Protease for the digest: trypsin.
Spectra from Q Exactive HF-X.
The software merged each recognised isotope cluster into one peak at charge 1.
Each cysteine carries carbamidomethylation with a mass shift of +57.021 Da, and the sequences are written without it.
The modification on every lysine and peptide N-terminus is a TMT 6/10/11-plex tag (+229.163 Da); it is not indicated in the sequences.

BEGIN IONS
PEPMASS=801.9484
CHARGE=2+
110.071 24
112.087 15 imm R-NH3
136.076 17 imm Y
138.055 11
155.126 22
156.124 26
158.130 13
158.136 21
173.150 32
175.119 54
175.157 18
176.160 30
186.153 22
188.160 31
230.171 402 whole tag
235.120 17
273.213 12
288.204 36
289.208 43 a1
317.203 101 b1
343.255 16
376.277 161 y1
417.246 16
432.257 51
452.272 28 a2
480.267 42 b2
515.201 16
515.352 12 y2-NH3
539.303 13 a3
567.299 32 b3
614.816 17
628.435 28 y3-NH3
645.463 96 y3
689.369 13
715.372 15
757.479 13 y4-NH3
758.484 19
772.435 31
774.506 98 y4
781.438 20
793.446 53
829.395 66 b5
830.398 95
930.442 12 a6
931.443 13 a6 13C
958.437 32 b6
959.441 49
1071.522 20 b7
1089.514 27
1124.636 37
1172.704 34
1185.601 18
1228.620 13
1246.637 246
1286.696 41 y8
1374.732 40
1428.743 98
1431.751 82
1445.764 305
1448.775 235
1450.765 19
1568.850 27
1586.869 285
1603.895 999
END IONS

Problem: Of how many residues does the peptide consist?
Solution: Peptide length = 9 residues.

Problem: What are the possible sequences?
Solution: SYSFDEIRK (high)

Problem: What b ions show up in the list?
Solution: b1, b2, b3, b5, b6 and b7.

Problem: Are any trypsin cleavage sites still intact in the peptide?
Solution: The sequence shows 1: after R8.

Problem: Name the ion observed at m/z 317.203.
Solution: m/z 317.203 is due to b1, that is, the first residue (S), charge 1+.

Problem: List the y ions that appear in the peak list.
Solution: y1, y3, y4 and y8.